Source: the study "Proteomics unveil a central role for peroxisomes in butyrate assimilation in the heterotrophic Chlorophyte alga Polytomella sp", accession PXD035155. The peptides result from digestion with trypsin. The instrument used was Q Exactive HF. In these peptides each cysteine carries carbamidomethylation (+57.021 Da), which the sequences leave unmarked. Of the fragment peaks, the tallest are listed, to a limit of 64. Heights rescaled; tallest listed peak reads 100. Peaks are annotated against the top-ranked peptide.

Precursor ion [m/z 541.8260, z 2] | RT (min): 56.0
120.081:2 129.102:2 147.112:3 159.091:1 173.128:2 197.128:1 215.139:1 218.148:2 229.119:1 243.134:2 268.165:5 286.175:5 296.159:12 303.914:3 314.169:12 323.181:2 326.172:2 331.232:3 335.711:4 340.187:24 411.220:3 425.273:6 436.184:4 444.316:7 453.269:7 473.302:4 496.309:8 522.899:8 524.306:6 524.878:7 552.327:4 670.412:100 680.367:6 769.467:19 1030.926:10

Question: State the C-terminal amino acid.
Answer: K, that is, lysine.

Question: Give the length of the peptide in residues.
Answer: Residue count: 10.

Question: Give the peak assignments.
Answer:
ion	m/z
y1 +K	147.112
y2 +A	218.148
y3 +L	331.232
y4 +L	444.316
y6 +PE	670.412
y6++	335.711
b3 +[+42.0106]-ASL	314.169
y1-H2O	129.102
b3-H2O	296.159
a3	286.175
int(VP)	197.128
int(EL-CO)	215.139
int(EL)	243.134
int(PEL)	340.187
int(PELL)	453.269
int(PELLA)	524.306

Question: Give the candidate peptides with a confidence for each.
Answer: [+42.0106]-ASLVPELLAK [near certain, 99%]

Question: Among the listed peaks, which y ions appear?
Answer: y1, y2, y3, y4 and y6.

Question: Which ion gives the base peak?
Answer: The ion y6 accounts for m/z 670.412: the last 6 residues (PELLAK), charge 1+.

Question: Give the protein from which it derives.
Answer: 60S ribosomal protein L7 (PPAR00522_LOCUS6996, A0A7S0YHE6, Polytomella parva), residues 2 to 11.

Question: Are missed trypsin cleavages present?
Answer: No missed cleavages.